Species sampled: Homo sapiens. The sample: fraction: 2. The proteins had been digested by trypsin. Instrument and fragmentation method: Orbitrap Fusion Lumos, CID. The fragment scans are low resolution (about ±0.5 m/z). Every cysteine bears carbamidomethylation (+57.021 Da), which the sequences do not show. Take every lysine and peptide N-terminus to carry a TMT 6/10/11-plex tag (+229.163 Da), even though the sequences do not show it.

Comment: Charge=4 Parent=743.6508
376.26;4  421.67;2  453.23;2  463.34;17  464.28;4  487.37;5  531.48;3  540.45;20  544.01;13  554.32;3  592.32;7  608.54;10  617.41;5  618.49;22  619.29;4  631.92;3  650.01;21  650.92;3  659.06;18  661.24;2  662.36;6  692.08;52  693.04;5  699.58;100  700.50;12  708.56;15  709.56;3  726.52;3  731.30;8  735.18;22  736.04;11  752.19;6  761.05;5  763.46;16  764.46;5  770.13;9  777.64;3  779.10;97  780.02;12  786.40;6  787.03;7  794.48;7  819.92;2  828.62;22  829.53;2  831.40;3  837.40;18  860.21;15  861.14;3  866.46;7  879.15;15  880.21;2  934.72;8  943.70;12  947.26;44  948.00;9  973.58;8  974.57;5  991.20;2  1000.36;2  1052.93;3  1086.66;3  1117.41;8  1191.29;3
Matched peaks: b11-H2O(2+) at 699.58, y11(2+) at 779.10, y9(2+) at 692.08, b15(2+) at 947.26, y12(2+) at 828.62, y8(2+) at 618.49, y7(2+) at 540.45, b10(2+) at 659.06, y2 at 463.34, b5 at 763.46, b14-H2O(2+) or b6 at 860.21, b11(2+) at 708.56, y13(2+) at 879.15, b8(2+) at 544.01, y14(2+) at 943.70, b9(2+) at 608.54, y11-H2O(2+) at 770.13, b18(2+) at 1117.41, y14-H2O(2+) at 934.72, b7 at 973.58, y3 at 592.32, b12(2+) at 752.19, b4 at 662.36, b5 13C at 764.46, b7 13C at 974.57, y2 13C at 464.28, y1 at 376.26, b8 at 1086.66
Leading candidate: GEFVTPLLETVSSFRPNEFESK (99%)
Chemical formula: C130[13C]8H213N29[15N]2O41
Precursor mass error: -0.1 ppm
Intensity explained: 73%
Backbone bonds with an ion: 15 of 21
Species: Homo sapiens
Observed mass: 2970.574 Da